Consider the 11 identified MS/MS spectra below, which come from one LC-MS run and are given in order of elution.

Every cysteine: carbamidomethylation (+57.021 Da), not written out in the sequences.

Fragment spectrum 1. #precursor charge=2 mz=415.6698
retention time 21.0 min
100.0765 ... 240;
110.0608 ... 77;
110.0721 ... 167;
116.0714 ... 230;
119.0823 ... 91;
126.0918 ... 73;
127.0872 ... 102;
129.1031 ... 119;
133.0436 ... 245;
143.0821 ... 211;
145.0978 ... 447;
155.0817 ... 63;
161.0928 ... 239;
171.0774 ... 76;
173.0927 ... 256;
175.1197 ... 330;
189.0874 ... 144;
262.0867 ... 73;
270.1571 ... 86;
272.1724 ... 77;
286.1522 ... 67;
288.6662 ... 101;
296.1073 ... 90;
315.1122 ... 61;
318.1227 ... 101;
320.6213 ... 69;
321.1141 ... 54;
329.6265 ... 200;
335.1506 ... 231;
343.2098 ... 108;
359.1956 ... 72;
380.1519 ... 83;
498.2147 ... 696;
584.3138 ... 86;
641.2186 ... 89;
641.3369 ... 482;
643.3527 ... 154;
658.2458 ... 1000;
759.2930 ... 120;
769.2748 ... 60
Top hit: ATCYCR (confidence 99%)
Monoisotopic mass: 829.3211 Da | Precursor error: +4.8 ppm | Measured neutral mass: 829.325 Da
Fragment ions: 133.0436 (Imm-C(cam)) | 145.0978 (a2) | 155.0817 (b2-H2O) | 173.0927 (b2) | 175.1197 (y1) | 262.0867 (internal TC) | 315.1122 (b3-H2O) | 318.1227 (y2-NH3) | 321.1141 (y4-NH3++) | 329.6265 (y4++) | 335.1506 (y2) | 380.1519 (y5++) | 498.2147 (y3) | 641.2186 (y4-NH3) | 658.2458 (y4) | 759.2930 (y5)

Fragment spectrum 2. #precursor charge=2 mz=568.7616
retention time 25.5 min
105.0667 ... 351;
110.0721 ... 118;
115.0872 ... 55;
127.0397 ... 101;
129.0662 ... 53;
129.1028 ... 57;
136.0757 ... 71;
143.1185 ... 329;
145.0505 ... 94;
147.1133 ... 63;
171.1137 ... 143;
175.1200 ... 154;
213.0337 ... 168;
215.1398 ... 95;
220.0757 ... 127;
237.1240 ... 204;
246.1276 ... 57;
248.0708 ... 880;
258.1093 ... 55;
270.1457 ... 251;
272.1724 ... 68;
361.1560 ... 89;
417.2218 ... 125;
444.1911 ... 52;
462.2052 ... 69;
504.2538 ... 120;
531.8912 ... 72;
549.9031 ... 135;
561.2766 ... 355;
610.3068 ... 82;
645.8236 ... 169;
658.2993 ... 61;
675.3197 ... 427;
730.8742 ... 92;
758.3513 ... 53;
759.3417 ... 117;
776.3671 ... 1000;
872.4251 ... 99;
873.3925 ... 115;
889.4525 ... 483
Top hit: SCITNGSGANR (confidence 99%)
Monoisotopic mass: 1135.5040 Da | Precursor error: +4.1 ppm | Measured neutral mass: 1135.509 Da
Fragment ions: 129.0662 (internal GA) | 175.1200 (y1) | 215.1398 (internal IT) | 220.0757 (a2) | 248.0708 (b2) | 361.1560 (b3) | 417.2218 (y4) | 444.1911 (b4-H2O) | 462.2052 (b4) | 504.2538 (y5) | 561.2766 (y6) | 658.2993 (y7-NH3) | 675.3197 (y7) | 758.3513 (y8-H2O) | 759.3417 (y8-NH3) | 776.3671 (y8) | 872.4251 (y9-NH3) | 889.4525 (y9)

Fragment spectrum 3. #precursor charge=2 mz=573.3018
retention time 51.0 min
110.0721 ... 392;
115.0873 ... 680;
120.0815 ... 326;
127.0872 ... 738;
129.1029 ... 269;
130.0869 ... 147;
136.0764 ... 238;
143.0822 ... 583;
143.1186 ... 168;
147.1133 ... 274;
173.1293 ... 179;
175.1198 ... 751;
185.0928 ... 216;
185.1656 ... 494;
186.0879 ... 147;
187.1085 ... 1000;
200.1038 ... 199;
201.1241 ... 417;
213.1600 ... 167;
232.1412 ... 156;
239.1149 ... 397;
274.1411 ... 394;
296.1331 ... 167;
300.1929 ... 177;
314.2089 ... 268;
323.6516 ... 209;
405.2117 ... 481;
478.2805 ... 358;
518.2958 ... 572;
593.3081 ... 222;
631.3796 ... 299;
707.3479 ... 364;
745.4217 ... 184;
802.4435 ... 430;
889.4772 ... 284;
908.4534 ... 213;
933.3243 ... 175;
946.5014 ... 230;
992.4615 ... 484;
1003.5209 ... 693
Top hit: AAGGSGNLLTER (confidence 99%)
Monoisotopic mass: 1144.5836 Da | Precursor error: +4.7 ppm | Measured neutral mass: 1144.589 Da
Fragment ions: 115.0873 (a2) | 143.0822 (b2) | 175.1198 (y1) | 186.0879 (internal AGG) | 200.1038 (b3) | 239.1149 (b4-H2O) | 405.2117 (y3) | 518.2958 (y4) | 631.3796 (y5) | 745.4217 (y6) | 802.4435 (y7) | 889.4772 (y8) | 946.5014 (y9) | 1003.5209 (y10)

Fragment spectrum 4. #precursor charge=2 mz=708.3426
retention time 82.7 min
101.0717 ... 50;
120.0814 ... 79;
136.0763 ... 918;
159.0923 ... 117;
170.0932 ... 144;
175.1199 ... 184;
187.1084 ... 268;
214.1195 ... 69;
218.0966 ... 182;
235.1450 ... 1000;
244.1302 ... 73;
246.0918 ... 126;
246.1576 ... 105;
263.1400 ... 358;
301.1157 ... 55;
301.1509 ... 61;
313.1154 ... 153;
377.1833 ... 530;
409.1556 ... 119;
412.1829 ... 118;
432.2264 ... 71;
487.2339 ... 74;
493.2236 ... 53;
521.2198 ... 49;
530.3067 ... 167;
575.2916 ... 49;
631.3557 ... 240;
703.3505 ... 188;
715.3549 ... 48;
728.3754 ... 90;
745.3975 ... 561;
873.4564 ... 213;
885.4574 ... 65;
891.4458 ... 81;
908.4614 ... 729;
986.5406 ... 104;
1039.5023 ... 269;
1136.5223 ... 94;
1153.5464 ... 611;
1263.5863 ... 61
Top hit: YVNMYNTGNIAR (confidence 99%)
Monoisotopic mass: 1414.6663 Da | Precursor error: +3.0 ppm | Measured neutral mass: 1414.671 Da
Fragment ions: 136.0763 (Imm-Y) | 175.1199 (y1) | 214.1195 (internal VN) | 218.0966 (internal NM-CO) | 235.1450 (a2) | 246.0918 (internal NM) | 246.1576 (y2) | 263.1400 (b2) | 377.1833 (b3) | 409.1556 (internal NMY) | 530.3067 (y5) | 631.3557 (y6) | 728.3754 (y7-NH3) | 745.3975 (y7) | 908.4614 (y8) | 1039.5023 (y9) | 1136.5223 (y10-NH3) | 1153.5464 (y10)

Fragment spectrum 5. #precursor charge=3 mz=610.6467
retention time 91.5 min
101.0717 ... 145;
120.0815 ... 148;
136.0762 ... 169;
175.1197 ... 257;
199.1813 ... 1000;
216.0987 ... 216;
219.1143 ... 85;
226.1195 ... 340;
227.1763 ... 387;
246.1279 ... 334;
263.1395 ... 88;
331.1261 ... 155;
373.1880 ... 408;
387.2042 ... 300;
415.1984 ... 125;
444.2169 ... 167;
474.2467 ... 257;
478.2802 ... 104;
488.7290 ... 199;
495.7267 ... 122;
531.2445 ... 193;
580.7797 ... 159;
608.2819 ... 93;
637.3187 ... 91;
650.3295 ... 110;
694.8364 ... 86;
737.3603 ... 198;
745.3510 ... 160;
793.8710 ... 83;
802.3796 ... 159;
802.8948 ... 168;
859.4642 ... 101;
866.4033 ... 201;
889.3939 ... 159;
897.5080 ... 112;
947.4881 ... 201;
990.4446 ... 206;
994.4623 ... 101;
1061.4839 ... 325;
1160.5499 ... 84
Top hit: LLNTDLVATGSHSSCVR (confidence 99%)
Monoisotopic mass: 1828.9101 Da | Precursor error: +4.4 ppm | Measured neutral mass: 1828.918 Da
Fragment ions: 175.1197 (y1) | 199.1813 (a2) | 216.0987 (internal NT) | 227.1763 (b2) | 331.1261 (internal NTD) | 495.7267 (y9++) | 531.2445 (y10++) | 580.7797 (y11++) | 608.2819 (y5) | 637.3187 (y12++) | 694.8364 (y13++) | 793.8710 (y15-NH3++) | 802.3796 (y15++) | 889.3939 (y8) | 990.4446 (y9) | 1061.4839 (y10) | 1160.5499 (y11)

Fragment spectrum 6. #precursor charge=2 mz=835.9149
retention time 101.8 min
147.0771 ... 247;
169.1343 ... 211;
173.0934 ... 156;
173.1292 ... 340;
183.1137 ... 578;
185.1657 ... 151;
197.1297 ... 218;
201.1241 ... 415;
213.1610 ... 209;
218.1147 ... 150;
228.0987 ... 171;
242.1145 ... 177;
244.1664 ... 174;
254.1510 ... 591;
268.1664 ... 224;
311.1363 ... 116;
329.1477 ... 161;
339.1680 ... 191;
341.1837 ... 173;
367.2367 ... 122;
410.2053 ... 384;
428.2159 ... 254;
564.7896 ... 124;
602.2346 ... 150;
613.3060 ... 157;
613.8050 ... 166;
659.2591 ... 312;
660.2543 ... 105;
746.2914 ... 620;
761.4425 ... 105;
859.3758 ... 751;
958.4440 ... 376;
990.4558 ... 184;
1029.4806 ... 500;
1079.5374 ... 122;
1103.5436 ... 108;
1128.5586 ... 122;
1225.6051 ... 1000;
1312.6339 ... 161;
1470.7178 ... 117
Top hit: VTASSPVAVLSGHSCAQ (confidence 99%)
Monoisotopic mass: 1669.8094 Da | Precursor error: +3.5 ppm | Measured neutral mass: 1669.815 Da
Fragment ions: 147.0771 (y1) | 169.1343 (internal PV-CO) | 173.0934 (internal TA) | 173.1292 (a2) | 183.1137 (b2-H2O) | 185.1657 (internal VL-CO) | 197.1297 (internal PV) | 201.1241 (b2) | 213.1610 (internal VL) | 218.1147 (y2) | 244.1664 (a3) | 254.1510 (b3-H2O) | 268.1664 (internal PVA) | 341.1837 (b4-H2O) | 367.2367 (internal PVAV) | 428.2159 (b5-H2O) | 602.2346 (y5) | 613.3060 (y12++) | 613.8050 (y12++ isotope) | 659.2591 (y6) | 746.2914 (y7) | 859.3758 (y8) | 958.4440 (y9) | 1029.4806 (y10) | 1128.5586 (y11) | 1225.6051 (y12) | 1312.6339 (y13) | 1470.7178 (y15)

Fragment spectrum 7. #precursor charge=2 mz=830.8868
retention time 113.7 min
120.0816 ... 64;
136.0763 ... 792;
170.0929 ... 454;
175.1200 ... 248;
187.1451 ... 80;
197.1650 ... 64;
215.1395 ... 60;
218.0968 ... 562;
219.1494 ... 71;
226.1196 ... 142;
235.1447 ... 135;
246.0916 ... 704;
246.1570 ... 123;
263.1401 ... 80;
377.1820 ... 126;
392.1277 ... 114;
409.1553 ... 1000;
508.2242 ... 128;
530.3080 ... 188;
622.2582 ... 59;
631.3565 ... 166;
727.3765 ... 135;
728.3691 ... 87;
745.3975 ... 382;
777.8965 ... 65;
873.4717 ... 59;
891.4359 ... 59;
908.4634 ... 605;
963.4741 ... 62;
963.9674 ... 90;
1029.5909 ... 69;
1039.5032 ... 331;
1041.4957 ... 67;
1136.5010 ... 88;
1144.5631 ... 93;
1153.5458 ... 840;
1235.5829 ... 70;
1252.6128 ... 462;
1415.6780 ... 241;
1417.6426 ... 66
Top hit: NMYVNMYNTGNIAR (confidence 99%)
Monoisotopic mass: 1659.7497 Da | Precursor error: +5.6 ppm | Measured neutral mass: 1659.759 Da
Fragment ions: 136.0763 (Imm-Y) | 175.1200 (y1) | 218.0968 (a2) | 235.1447 (internal YV-CO) | 246.0916 (b2) | 246.1570 (y2) | 263.1401 (internal YV) | 377.1820 (internal YVN) | 392.1277 (b3-NH3) | 409.1553 (b3) | 508.2242 (b4) | 530.3080 (y5) | 631.3565 (y6) | 728.3691 (y7-NH3) | 745.3975 (y7) | 891.4359 (y8-NH3) | 908.4634 (y8) | 1039.5032 (y9) | 1153.5458 (y10) | 1235.5829 (y11-NH3) | 1252.6128 (y11) | 1415.6780 (y12)

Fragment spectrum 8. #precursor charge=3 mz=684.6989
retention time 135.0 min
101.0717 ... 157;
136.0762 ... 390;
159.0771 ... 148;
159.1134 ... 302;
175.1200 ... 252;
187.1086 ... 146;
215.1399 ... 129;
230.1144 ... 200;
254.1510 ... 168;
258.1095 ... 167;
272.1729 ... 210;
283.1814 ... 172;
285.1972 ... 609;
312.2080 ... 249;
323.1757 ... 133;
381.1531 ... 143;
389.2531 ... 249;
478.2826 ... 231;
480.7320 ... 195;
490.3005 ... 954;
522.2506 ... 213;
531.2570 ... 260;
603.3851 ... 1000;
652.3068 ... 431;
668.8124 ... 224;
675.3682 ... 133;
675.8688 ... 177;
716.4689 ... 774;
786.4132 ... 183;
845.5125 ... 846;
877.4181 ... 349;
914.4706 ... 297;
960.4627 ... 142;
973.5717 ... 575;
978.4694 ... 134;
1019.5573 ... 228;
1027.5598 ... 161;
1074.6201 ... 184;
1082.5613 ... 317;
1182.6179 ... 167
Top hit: ASLGAHDPQTTQELLTTLR (confidence 99%)
Monoisotopic mass: 2051.0647 Da | Precursor error: +4.9 ppm | Measured neutral mass: 2051.075 Da
Fragment ions: 101.0717 (Imm-Q) | 159.0771 (b2) | 175.1200 (y1) | 215.1399 (internal LT) | 230.1144 (internal QT) | 254.1510 (b3-H2O) | 258.1095 (internal QE) | 381.1531 (internal GAHD) | 389.2531 (y3) | 478.2826 (y8-H2O++) | 480.7320 (b10-H2O++) | 490.3005 (y4) | 531.2570 (b11-H2O++) | 603.3851 (y5) | 652.3068 (b7) | 668.8124 (b13++) | 716.4689 (y6) | 845.5125 (y7) | 877.4181 (b9) | 960.4627 (b10-H2O) | 973.5717 (y8) | 978.4694 (b10) | 1074.6201 (y9)

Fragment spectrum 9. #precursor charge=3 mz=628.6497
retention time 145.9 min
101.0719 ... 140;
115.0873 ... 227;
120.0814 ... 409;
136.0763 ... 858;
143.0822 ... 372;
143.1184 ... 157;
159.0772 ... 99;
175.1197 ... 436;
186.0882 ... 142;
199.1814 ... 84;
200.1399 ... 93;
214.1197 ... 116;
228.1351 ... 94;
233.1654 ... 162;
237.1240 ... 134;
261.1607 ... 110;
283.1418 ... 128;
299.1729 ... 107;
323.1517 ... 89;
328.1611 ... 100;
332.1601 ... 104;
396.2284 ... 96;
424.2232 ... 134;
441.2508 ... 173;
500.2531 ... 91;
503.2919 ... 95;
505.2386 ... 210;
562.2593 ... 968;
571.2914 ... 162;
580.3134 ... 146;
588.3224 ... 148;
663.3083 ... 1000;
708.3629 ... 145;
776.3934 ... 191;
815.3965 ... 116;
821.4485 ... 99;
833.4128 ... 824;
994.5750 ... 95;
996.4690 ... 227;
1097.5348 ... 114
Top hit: AAANLFAQTYGLTGSQDR (confidence 99%)
Monoisotopic mass: 1882.9173 Da | Precursor error: +5.3 ppm | Measured neutral mass: 1882.927 Da
Fragment ions: 101.0719 (Imm-Q) | 115.0873 (a2) | 120.0814 (Imm-F) | 136.0763 (Imm-Y) | 143.0822 (b2) | 159.0772 (internal TG) | 175.1197 (y1) | 186.0882 (internal AN) | 200.1399 (internal NL-CO) | 214.1197 (b3) | 228.1351 (internal NL) | 233.1654 (internal LF-CO) | 261.1607 (internal LF) | 299.1729 (internal ANL) | 323.1517 (y6-H2O++) | 328.1611 (b4) | 332.1601 (y6++) | 424.2232 (b5-NH3) | 441.2508 (b5) | 505.2386 (y4) | 562.2593 (y5) | 571.2914 (b6-NH3) | 588.3224 (b6) | 663.3083 (y6) | 776.3934 (y7) | 815.3965 (y8-H2O) | 833.4128 (y8) | 996.4690 (y9) | 1097.5348 (y10)

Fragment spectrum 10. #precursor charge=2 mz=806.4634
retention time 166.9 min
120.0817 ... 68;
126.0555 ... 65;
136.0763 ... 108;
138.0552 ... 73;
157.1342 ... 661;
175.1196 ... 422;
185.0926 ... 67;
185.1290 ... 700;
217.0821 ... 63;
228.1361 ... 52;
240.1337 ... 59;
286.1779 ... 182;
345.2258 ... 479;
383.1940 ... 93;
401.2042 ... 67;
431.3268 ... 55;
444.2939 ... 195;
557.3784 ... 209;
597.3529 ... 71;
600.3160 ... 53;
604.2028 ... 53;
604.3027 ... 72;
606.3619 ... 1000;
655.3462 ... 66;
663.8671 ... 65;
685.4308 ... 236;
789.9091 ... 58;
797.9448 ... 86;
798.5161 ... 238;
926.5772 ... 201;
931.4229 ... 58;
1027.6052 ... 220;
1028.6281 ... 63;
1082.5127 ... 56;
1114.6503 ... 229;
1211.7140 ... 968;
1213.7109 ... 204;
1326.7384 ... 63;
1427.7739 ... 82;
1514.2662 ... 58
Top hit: ALTDPSTQLQLVGIR (confidence 99%)
Monoisotopic mass: 1610.8992 Da | Precursor error: +8.1 ppm | Measured neutral mass: 1610.912 Da
Fragment ions: 157.1342 (a2) | 175.1196 (y1) | 185.0926 (internal PS) | 185.1290 (b2) | 217.0821 (internal TD) | 286.1779 (b3) | 345.2258 (y3) | 383.1940 (b4-H2O) | 401.2042 (b4) | 444.2939 (y4) | 557.3784 (y5) | 597.3529 (y11-H2O++) | 606.3619 (y11++) | 655.3462 (internal PSTQLQ) | 663.8671 (y12++) | 685.4308 (y6) | 797.9448 (precursor-NH3++) | 798.5161 (y7) | 926.5772 (y8) | 1114.6503 (y10) | 1211.7140 (y11) | 1326.7384 (y12) | 1427.7739 (y13)

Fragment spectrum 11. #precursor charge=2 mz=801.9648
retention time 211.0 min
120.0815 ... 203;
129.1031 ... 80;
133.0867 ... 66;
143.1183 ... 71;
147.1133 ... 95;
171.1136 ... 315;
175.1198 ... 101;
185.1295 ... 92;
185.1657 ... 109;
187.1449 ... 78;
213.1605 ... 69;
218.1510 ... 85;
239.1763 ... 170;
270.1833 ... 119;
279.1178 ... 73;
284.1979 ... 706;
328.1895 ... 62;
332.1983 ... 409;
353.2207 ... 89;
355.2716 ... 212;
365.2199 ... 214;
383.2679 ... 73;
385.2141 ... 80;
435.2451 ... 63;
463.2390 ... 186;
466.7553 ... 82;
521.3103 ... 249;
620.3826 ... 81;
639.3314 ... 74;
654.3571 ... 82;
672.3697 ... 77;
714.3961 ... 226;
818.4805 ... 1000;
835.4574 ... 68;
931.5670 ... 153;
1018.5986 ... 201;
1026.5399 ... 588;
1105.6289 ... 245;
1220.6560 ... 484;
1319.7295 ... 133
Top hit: IGLVDSSLPTVGVFAK (confidence 99%)
Monoisotopic mass: 1601.9029 Da | Precursor error: +7.6 ppm | Measured neutral mass: 1601.915 Da
Fragment ions: 120.0815 (Imm-F) | 129.1031 (y1-H2O) | 143.1183 (a2) | 147.1133 (y1) | 171.1136 (b2) | 185.1657 (internal LV-CO) | 213.1605 (internal LV) | 218.1510 (y2) | 270.1833 (internal GLV) | 284.1979 (b3) | 328.1895 (internal LVD) | 355.2716 (a4) | 365.2199 (y3) | 383.2679 (b4) | 521.3103 (y5) | 620.3826 (y6) | 818.4805 (y8) | 931.5670 (y9) | 1018.5986 (y10) | 1105.6289 (y11) | 1220.6560 (y12) | 1319.7295 (y13)

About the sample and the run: Species of origin: Homo sapiens. Experimental condition: material: colorectal tissue, microdissected cells (FFPE); clinical group: cancer. Tandem mass spectra were obtained by HCD.